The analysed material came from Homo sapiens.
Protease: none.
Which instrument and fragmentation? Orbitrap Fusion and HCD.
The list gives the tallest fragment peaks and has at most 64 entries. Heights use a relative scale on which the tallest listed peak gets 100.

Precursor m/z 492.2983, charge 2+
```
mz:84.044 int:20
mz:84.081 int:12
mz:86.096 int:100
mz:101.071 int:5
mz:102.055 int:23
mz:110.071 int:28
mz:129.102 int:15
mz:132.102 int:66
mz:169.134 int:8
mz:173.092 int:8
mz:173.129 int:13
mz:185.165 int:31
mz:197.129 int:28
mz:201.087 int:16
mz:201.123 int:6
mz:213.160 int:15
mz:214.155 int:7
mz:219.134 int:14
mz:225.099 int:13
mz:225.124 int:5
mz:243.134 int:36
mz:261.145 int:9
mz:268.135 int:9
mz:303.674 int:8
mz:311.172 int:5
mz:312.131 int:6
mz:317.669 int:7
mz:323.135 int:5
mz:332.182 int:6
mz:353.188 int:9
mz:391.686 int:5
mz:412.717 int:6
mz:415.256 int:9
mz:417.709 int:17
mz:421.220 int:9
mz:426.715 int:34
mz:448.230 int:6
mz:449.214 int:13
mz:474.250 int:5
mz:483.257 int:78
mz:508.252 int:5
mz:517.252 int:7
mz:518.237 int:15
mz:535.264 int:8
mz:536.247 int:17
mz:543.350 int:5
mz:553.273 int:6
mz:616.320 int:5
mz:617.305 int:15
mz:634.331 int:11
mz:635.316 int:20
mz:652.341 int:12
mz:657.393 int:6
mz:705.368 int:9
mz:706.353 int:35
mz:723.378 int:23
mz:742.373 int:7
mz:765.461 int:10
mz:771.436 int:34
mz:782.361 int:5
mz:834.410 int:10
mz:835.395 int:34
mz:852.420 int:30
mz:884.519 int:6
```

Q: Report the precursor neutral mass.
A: Using (m/z − 1.00728) × 2, the mass is 982.582 Da.

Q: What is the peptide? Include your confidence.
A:
1. VLNNKPVSL [very high, 99%]

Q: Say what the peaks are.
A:
132.102 y1
219.134 y2
415.256 y4
543.350 y5
657.393 y6
771.436 y7
884.519 y8
213.160 b2
765.461 b7
201.123 y2-H2O
185.165 a2
84.081 immonium K-NH3
86.096 immonium L/I

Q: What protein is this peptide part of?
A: Lysine-specific histone demethylase 1A (KDM1A, O60341), residues 400 to 408.

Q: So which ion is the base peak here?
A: m/z 86.096 represents immonium L/I, namely the immonium ion of leucine or isoleucine.